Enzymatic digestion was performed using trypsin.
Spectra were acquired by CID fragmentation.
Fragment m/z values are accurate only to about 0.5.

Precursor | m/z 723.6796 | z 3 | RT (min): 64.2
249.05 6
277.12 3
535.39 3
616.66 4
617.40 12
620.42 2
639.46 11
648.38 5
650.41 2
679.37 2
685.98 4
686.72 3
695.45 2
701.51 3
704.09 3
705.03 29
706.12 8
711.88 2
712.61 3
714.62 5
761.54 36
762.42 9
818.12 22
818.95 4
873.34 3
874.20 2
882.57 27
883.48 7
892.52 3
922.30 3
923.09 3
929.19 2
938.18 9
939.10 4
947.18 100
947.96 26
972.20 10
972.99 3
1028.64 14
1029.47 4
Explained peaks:
- y11²⁺, 639.46
- y12²⁺, 705.03
- y14²⁺, 818.12
- y15²⁺, 882.57
- y16²⁺, 947.18
- y17²⁺, 1028.64
- b2, 277.12
- b4, 535.39
- b5, 648.38
- b7, 892.52
- y16-H2O²⁺, 938.18
- a5, 620.42
- b6 or y13²⁺, 761.54
Top hit: LYEELLMDEEGLKDTENK (highly likely, 90%)
Mods: none; Theoretical neutral mass: 2168.0195 Da; Error: -1.2 ppm; Matched intensity: 65%; From protein: NDP-sugar epimerase, includes UDP-GlcNAc-inverting 4,6-dehydratase FlaA1 and capsular polysaccharide biosynthesis protein EpsC (SAMN02745229_01352, A0A1M5XVI3); Precursor neutral mass: 2168.017 Da; Order not fixed by the main ion series: D8-K18